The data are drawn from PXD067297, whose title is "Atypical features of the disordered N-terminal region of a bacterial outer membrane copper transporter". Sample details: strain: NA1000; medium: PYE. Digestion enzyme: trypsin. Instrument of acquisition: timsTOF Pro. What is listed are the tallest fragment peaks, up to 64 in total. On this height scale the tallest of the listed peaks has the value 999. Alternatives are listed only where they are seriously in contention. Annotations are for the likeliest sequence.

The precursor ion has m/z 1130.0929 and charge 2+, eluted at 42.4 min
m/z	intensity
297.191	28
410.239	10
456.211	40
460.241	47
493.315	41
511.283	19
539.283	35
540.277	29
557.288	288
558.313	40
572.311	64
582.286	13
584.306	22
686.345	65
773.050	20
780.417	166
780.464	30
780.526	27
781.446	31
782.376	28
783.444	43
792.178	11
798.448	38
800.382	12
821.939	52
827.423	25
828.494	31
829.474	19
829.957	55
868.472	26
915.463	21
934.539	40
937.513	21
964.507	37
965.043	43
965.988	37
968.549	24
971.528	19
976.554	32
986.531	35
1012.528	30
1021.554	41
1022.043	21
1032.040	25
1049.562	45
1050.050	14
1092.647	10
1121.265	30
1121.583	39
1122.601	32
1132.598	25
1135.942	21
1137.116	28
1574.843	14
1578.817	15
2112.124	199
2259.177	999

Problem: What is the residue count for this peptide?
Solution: The peptide has 21 residues.

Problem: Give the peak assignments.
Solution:
460.241 → y4
557.288 → y5
686.345 → y6
800.382 → y7
1578.817 → y14
986.531 → y18^2
1022.043 → y19^2
456.211 → b5
584.306 → b6
780.417 → b8
964.507 → b18^2
2112.124 → b20
539.283 → y5-H2O
540.277 → y5-NH3
782.376 → y7-H2O
1012.528 → b19-NH3^2
1121.583 → precursor-NH3^2
2259.177 → precursor
297.191 → internal PAK
410.239 → internal PQLA
493.315 → internal PAKPV

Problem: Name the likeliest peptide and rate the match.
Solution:
1) TDAPAKPVPPC(+57.02)VILNEPQLAE (prob. 99%)